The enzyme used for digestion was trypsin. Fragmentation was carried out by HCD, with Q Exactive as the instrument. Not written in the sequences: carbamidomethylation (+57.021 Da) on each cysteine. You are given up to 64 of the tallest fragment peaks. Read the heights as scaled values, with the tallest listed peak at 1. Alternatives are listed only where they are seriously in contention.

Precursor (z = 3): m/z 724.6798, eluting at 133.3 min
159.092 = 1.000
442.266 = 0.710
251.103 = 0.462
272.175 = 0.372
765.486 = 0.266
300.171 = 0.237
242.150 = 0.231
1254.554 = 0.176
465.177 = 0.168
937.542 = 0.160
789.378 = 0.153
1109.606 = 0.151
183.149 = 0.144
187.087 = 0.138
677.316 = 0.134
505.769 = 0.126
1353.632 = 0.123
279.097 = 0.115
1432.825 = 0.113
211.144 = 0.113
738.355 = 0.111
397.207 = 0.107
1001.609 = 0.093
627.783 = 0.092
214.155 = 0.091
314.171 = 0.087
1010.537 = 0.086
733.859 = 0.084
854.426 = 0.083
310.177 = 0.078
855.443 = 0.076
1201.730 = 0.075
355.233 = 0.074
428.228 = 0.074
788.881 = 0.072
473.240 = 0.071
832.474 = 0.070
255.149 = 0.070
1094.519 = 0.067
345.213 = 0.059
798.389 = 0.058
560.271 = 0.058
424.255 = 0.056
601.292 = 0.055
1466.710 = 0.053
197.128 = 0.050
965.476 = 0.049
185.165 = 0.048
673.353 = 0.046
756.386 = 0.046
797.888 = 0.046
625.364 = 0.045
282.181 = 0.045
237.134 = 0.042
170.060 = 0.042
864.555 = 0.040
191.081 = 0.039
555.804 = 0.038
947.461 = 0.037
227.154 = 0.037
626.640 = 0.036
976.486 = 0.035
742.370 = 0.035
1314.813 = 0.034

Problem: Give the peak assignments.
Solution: immonium W (159.092); int(LQ-CO) (214.155); int(LQ) (242.150); a2 (251.103); int(WL-CO) (272.175); b2 (279.097); int(WL) (300.171); y2 (310.177); int(LQI) (355.233); int(WLQ) (428.228); b3 (465.177); y3 (473.240); y4 (601.292); y9²⁺ (627.783); y10²⁺ (677.316); y11²⁺ (733.859); y5 (738.355); y12-H2O²⁺ (788.881); y12-NH3²⁺ (789.378); y12²⁺ (797.888); y12²⁺ isotope (798.389); y13²⁺ (854.426); y14²⁺ (947.461); y7 (965.476); y8 (1094.519); y9 (1254.554); y10 (1353.632); y11 (1466.710)

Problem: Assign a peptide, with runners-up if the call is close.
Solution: DYWLQIVCENLHQYYK
Posterior probability: 99%

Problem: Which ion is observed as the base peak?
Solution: The ion immonium W gives the peak at m/z 159.092; it corresponds to the immonium ion of tryptophan.